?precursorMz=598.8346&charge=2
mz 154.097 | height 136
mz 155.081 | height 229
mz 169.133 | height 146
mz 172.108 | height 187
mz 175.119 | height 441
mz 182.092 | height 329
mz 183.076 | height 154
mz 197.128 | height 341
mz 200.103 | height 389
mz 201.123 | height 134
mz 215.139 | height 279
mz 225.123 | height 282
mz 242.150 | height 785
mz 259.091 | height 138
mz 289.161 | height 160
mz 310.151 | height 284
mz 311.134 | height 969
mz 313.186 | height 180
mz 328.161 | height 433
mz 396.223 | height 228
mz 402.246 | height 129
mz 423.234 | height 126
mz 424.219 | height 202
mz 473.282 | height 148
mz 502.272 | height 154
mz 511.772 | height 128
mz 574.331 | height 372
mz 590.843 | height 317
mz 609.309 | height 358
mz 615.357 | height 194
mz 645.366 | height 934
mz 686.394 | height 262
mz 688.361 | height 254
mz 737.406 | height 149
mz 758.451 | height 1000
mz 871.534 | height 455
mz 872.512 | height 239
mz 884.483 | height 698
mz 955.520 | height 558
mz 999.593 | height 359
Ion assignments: y1 = 175.119; b2-NH3 = 225.123; b2 = 242.150; b3 = 313.186; internal QAPV = 396.223; y6 = 688.361; y8 = 884.483; y9 = 955.520
Ranking:
- LQAPVLVEGDR, probability 0.90
Monoisotopic mass: 1195.6561 Da
Share of listed intensity explained: 26%
Bonds covered: 4 of 10
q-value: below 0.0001
Taxon: Ruegeria pomeroyi
Measured neutral mass: 1195.655 Da
Order taken from the database: L1-Q2, P4-V5, L6-D10

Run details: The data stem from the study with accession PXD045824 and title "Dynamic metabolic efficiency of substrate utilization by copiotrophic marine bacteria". Species listed for the study: Alteromonas macleodii and Ruegeria pomeroyi DSS-3. The sample: strain: DSS-3; material: cells; medium: acetate. The peptides result from digestion with trypsin. Measurements were performed with Orbitrap Fusion as the instrument.